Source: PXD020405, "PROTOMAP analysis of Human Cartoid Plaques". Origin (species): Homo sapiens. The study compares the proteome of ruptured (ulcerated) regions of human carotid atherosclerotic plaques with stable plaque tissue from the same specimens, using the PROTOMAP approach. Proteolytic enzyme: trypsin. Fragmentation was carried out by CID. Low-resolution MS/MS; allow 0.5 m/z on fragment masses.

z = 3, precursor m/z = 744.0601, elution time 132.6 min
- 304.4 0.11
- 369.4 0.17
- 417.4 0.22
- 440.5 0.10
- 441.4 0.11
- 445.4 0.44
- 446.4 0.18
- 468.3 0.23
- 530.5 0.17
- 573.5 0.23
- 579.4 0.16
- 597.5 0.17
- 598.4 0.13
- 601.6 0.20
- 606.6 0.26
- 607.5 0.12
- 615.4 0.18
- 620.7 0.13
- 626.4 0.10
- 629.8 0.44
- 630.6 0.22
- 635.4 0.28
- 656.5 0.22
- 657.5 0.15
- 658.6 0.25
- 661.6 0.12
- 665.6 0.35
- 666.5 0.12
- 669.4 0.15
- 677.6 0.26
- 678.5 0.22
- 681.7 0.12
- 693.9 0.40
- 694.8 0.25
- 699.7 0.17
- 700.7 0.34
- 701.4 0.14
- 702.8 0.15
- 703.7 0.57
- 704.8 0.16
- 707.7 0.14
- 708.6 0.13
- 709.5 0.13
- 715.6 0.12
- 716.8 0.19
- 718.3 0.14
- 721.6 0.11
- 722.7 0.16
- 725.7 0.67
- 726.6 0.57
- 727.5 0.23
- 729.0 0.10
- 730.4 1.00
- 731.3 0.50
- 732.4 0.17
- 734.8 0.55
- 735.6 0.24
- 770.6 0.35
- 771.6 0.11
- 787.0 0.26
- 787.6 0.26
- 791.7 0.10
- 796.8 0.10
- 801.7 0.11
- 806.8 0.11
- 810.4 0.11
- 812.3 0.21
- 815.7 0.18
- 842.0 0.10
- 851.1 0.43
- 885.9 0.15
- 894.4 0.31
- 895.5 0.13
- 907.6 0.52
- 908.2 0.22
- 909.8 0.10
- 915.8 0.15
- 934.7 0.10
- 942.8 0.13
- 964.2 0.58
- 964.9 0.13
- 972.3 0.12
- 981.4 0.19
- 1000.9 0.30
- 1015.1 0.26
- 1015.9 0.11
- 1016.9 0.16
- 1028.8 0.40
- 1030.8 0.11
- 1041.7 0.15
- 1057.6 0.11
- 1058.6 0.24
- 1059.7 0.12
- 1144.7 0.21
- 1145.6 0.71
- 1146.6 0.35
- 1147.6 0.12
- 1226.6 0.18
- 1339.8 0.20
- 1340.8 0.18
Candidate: GLVSSDELAKDVTGAE(cam)ALLER [tentative, 40%] or GLVSSD(cam)ELAKDVTGAEALLER [doubtful, 15%] or (cam)-GLVSSDELAKDVTGAEALLER [doubtful, 10%] or GLVSSDE(cam)LAKDVTGAEALLER [doubtful, 5%]
Observed mass: 2229.158 Da
Assignments for the leading candidate: 417.4 -> y3, 530.5 -> y4, 601.6 -> y5, 715.6 -> y13^2+, 894.4 -> y16^2+, 1030.8 -> y19^2+, 658.6 -> b13^2+, 722.7 -> b15^2+, 815.7 -> b16^2+, 851.1 -> b17^2+, 907.6 -> b18^2+, 964.2 -> b19^2+, 1028.8 -> b20^2+